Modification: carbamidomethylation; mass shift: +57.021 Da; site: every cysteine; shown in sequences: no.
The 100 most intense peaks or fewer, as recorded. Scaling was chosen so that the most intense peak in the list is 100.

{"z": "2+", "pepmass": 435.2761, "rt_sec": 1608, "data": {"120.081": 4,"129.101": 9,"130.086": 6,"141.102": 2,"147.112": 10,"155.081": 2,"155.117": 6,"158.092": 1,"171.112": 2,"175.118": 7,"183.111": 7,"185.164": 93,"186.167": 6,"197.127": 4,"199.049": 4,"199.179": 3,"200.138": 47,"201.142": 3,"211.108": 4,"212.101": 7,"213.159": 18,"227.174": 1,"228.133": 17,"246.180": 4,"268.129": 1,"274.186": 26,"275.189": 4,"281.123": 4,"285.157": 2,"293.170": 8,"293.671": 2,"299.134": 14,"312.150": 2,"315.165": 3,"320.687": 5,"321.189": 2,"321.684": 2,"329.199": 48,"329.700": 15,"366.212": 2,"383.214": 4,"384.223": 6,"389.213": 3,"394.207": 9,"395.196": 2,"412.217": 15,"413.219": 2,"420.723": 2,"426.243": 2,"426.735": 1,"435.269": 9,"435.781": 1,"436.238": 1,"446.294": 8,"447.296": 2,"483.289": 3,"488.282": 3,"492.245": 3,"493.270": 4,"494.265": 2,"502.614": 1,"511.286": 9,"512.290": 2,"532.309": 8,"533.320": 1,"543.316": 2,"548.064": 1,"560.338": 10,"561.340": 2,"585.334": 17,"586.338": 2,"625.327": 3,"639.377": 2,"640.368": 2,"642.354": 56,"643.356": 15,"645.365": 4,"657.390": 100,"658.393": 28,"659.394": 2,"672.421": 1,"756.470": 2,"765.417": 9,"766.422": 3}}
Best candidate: LVPNSIVK
Reliability: secure, 99%
Share of listed intensity explained: 57%; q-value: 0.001; Protein: Actin-like protein C08B11.6 (arp-6, Q09443); Protein positions: 27-34; Taxon: Caenorhabditis elegans; Stretches of unproven order: L1-V2
Fragment matches: 129.101 y(1)-H2O, 130.086 y(1)-NH3, 147.112 y(1), 185.164 a(2), 186.167 a(2) 13C, 197.127 int VP, 212.101 int PN, 213.159 b(2), 246.180 y(2), 281.123 int PNS-H2O, 299.134 int PNS, 315.165 int NSI, 320.687 y(6)-NH3++, 321.189 y(6)-NH3++ 13C, 329.199 y(6)++, 329.700 y(6)++ 13C, 412.217 int PNSI, 413.219 int PNSI 13C, 446.294 y(4), 447.296 y(4) 13C, 483.289 a(5), 493.270 b(5)-H2O, 511.286 b(5), 512.290 b(5) 13C, 543.316 y(5)-NH3, 560.338 y(5), 561.340 y(5) 13C, 639.377 y(6)-H2O, 640.368 y(6)-NH3, 657.390 y(6), 658.393 y(6) 13C, 659.394 y(6) 13C2

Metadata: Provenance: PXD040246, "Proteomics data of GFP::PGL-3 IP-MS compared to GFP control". The biological material was derived from Caenorhabditis elegans. Embryo extracts incubated with GFP-Trap beads, washed, boiled in SDS buffer, SDS-PAGE and in-gel digestion; nanoLC (C18, 73-min gradient) on Orbitrap Exploris 480 with FAIMS Pro (CV -45/-65), DDA, label-free quantification. Experimental condition: material: embryos; treatment: heat stress (26 °C); extract: GFP-Trap immunoprecipitation. Digestion was done with trypsin. The fragmentation method was HCD, and the measurements were made on Orbitrap Exploris 480.